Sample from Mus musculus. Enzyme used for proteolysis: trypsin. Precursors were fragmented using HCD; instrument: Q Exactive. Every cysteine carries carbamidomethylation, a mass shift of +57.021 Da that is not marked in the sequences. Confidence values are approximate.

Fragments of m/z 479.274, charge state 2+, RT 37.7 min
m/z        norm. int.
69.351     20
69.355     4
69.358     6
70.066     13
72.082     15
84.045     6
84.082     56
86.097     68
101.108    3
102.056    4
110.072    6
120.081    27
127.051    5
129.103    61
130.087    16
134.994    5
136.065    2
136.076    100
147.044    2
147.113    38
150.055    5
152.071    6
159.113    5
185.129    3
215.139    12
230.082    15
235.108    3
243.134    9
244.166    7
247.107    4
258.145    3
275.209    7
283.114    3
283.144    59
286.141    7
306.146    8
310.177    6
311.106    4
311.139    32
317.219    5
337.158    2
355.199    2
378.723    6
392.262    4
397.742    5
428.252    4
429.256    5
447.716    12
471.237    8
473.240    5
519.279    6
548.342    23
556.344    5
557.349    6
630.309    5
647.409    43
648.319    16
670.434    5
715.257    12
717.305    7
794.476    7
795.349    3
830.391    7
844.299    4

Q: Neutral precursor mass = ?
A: Applying (m/z − 1.00728) × 2 yields 956.533 Da.

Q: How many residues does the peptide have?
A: Length: 8 residues.

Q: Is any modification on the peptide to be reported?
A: No, none.

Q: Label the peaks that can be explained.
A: 147.113 y(1) | 275.209 y(2) | 548.342 y(5) | 647.409 y(6) | 794.476 y(7) | 397.742 y(7)^2 | 311.139 b(2) | 129.103 y(1)-18 | 130.087 y(1)-17 | 283.144 a(2) | 72.082 V immonium | 84.082 K-17 immonium | 101.108 K immonium | 120.081 F immonium | 136.076 Y immonium

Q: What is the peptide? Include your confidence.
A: YFVSSVKK [firm, 99%]

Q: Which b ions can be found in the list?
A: b2.

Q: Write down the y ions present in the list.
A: y1, y2, y5, y6 and y7.

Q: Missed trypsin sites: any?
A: The peptide has 1, after K7.

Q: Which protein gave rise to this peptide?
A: Mannose-binding protein C (Mbl2, P41317), residues 134 to 141.